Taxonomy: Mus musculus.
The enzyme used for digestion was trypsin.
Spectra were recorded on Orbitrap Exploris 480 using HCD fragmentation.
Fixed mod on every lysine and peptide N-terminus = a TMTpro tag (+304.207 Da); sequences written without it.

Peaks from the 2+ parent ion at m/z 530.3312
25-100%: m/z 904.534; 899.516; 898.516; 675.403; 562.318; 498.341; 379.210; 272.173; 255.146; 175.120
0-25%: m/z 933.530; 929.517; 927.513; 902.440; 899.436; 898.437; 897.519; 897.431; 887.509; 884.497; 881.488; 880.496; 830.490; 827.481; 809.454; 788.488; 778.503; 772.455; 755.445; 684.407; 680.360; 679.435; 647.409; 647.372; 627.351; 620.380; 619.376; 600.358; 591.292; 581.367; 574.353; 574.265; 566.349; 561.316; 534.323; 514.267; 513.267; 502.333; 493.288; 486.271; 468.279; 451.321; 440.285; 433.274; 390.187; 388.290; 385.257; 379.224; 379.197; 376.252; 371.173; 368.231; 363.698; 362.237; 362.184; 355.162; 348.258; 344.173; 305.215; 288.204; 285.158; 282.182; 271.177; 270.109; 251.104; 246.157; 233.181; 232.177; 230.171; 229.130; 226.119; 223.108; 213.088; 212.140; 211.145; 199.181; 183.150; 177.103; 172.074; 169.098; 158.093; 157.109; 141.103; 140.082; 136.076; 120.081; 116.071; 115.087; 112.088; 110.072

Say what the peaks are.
{"175.12": "y1", "272.17": "y2", "385.26": "y3", "498.34": "y4", "362.24": "b1", "433.27": "b2", "562.32": "b3", "675.40": "b4", "788.49": "b5", "157.11": "y1-H2O", "158.09": "y1-NH3", "255.15": "y2-NH3", "368.23": "y3-NH3", "534.32": "a3", "647.41": "a4", "112.09": "imm(R-NH3)", "305.22": "intact tag"}

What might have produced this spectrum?
GAEILPR
Assignment confidence: 0.99
Other possibilities: none in contention

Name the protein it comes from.
Unconventional myosin-VI (Myo6, Q64331), residues 1218 to 1224.

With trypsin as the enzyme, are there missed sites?
No site was missed.

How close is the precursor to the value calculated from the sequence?
Theoretical m/z = 530.3277, thus error = +6.6 ppm.